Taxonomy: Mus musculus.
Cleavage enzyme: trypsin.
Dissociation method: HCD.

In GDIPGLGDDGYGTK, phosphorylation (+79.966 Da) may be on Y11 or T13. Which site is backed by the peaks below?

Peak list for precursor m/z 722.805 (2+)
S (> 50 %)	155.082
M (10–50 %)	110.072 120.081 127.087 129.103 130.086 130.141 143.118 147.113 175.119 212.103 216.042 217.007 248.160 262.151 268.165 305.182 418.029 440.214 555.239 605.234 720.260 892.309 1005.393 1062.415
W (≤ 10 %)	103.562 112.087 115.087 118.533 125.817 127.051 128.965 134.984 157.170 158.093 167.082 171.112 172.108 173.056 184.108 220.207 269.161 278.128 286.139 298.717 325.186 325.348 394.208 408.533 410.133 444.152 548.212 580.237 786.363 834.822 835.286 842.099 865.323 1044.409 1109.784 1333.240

The modification lies on Y11, hence GDIPGLGDDGY[+79.9663]GTK. What is seen for y2 at 248.160 and y3 at 305.182 fits Y11 and does not fit T13.

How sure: 0.99
Marked peaks:
  147.113 y1
  248.160 y2
  305.182 y3
  548.212 y4
  605.234 y5
  720.260 y6
  835.286 y7
  892.309 y8
  1005.393 y9
  1062.415 y10
  580.237 y11^2+
  173.056 b2
  286.139 b3
  440.214 b5
  129.103 y1-H2O
  130.086 y1-NH3
  1044.409 y10-H2O
  268.165 IPG internal
  325.186 PGLG internal
  555.239 PGLGDD internal
  216.042 immonium Y(ph)